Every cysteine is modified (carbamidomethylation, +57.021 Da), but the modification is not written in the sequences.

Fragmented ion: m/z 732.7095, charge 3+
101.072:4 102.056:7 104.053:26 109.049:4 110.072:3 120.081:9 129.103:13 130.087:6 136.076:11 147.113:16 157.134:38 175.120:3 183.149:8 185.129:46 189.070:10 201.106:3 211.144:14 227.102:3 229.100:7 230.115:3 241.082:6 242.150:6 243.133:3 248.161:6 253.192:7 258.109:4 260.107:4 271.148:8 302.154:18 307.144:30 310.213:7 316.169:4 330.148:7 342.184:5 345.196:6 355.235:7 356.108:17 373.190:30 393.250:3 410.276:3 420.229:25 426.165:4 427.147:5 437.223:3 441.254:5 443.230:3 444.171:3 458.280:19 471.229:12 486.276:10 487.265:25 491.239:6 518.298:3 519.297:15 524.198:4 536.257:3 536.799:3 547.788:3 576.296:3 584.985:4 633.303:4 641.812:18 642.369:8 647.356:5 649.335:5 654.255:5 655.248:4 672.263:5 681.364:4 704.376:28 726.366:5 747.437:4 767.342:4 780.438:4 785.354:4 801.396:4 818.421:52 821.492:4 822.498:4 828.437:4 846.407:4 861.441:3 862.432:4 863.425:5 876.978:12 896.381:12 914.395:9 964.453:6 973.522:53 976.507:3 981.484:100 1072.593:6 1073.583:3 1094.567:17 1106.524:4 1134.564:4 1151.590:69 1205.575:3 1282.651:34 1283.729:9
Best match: QEDAPMIEPLVPEEKLETK (confidence 99%)
Mods: none | Intensity explained: 27% | Backbone bonds with an ion: 9 of 18 | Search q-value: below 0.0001 | Taxon: Mus musculus | Precursor neutral mass: 2195.107 Da | Order not fixed by the main ion series: Q1-E2, D3-A4, P5-M6, P9-L10, P12-E17
What each peak is: 101.072 [a1] | 102.056 [imm(E)] | 104.053 [imm(M)] | 129.103 [y1-18] | 130.087 [y1-17] | 147.113 [y1] | 230.115 [a2] | 241.082 [b2-17] | 248.161 [y2] | 258.109 [b2] | 310.213 [int. PLV] | 342.184 [int. PMI] | 356.108 [b3-17] | 426.165 [b4-18] | 427.147 [b4-17] | 444.171 [b4] | 471.229 [int. PMIE] | 487.265 [y8^2+] | 524.198 [b5-17] | 536.799 [y9^2+] | 654.255 [b6-18] | 672.263 [b6] | 681.364 [int. PMIEPL] | 726.366 [int. PEEKLE] | 767.342 [b7-18] | 785.354 [b7] | 876.978 [y15^2+] | 896.381 [b8-18] | 914.395 [b8] | 973.522 [y8] | 1072.593 [y9] | 1106.524 [b10-18]

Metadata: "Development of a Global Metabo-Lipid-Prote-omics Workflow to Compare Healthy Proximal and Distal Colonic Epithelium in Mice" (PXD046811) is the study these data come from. The origin of the sample is Mus musculus. The sample: genotype: wild type; health: healthy. Digest: trypsin. MS instrument: Q Exactive HF-X | fragmentation: HCD.